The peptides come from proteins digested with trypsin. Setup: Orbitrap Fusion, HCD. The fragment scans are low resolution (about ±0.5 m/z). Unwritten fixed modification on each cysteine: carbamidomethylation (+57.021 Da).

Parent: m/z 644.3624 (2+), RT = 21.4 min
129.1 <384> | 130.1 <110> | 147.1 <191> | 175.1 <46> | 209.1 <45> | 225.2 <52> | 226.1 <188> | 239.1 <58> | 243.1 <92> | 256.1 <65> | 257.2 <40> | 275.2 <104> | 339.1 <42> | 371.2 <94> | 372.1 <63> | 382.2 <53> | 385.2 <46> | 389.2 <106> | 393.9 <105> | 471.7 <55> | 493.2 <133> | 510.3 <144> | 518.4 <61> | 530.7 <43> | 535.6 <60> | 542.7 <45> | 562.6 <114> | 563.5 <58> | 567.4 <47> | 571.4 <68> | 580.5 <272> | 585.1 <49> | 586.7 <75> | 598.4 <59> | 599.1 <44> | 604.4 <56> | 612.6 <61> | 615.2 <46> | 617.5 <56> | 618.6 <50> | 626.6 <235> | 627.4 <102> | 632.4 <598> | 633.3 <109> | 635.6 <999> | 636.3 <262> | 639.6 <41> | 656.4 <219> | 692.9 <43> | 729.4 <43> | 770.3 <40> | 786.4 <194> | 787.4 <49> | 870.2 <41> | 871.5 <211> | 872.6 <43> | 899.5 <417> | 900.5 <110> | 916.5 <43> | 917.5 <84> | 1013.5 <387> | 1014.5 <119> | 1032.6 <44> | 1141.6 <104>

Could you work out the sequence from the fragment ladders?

The precursor, m/z 644.3624 with charge state 2+, has neutral mass 1286.710 Da.

The y ions, taken from the C-terminus, build up from water plus a proton (19.018):
y1 147.1: +128.1 = K/Q
y2 275.2: +128.1 = K/Q
y3 389.2: +114.0 = N
y 656.4: +267.2 = a gap, not read here
y 917.5: +261.1 = a gap, perhaps C(+57.02) + T, or F + N, or M(+15.99) + N
y 1032.6: +115.1 = D
Intact peptide (MH+) less the final y ion: 255.1 = a gap, perhaps R + V

The b series goes from the N-terminus, and its starting value is a proton (1.007):
b2 256.1: +255.1 = a gap, perhaps R + V
b3 371.2: +115.1 = D
b4 518.4: +147.2 = F
b5 632.4: +114.0 = N
b6 729.4: +97.0 = P
b7 786.4: +57.0 = G
b8 899.5: +113.1 = L/I
b9 1013.5: +114.0 = N
b10 1141.6: +128.1 = K/Q
Mass difference, last b ion to MH+ minus H2O: 128.1 = K/Q

Together the steps give (255.1 Da)DFNPGLN(K/Q)(K/Q), with each open stretch written as its mass. Leu and Ile weigh the same, so both are written L.

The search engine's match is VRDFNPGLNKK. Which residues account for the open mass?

255.1: VR, 255.170 by calculation
Whole peptide: calculated 1286.710 Da, measured 1286.710.

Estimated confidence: 99%
Explained peaks: 129.1 (y1-H2O) | 147.1 (y1) | 239.1 (b2-NH3) | 256.1 (b2) | 275.2 (y2) | 371.2 (b3) | 389.2 (y3) | 393.9 (b7²⁺) | 518.4 (b4) | 604.4 (a5) | 632.4 (b5) | 633.3 (b5 M+1) | 635.6 (parent-H2O²⁺) | 656.4 (y6) | 729.4 (b6) | 786.4 (b7) | 787.4 (b7 M+1) | 871.5 (a8) | 899.5 (b8) | 917.5 (y8) | 1013.5 (b9) | 1014.5 (b9 M+1) | 1032.6 (y9) | 1141.6 (b10)